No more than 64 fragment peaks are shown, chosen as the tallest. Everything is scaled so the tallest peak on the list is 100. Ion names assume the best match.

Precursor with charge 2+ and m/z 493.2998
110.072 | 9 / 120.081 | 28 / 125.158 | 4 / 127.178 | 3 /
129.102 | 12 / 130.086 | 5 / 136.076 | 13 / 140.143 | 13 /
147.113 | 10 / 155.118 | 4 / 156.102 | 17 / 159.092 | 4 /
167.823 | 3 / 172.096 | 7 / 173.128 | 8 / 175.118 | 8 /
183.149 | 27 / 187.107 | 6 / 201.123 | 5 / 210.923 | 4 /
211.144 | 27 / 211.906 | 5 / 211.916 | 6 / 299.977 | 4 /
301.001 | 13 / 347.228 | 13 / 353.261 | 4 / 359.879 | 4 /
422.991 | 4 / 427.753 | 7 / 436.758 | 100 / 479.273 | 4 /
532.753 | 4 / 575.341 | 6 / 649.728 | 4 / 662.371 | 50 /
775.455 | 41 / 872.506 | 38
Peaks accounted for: 147.113: y1 +K | 347.228: y2 +K(+72.02) | 575.341: y4 +VE | 662.371: y5 +S | 775.455: y6 +L | 872.506: y7 +P | 436.758: y7++ | 211.144: b2 +IP | 129.102: y1-H2O | 130.086: y1-NH3 | 427.753: y7-H2O++ | 183.149: a2 | 173.128: int(LS-CO) | 187.107: int(SV) | 201.123: int(LS)
Best candidate: IPLSVEK(+72.02)K
Certainty: good
Mods: lactylation on K7; Monoisotopic mass: 984.5855 Da; Bonds covered: 6 of 7; Protein match: Acetyl-CoA carboxylase isoform X1 (LOC113213728, A0A6J1T6Z1)

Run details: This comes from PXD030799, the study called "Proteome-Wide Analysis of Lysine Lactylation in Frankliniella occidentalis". Biological source: Frankliniella sp. BIOUG14947-G11. Recorded for this sample: material: whole insect; extract: anti-lactyllysine immunoaffinity enrichment. Protein digestion was performed with trypsin. Setup: Q Exactive HF, HCD.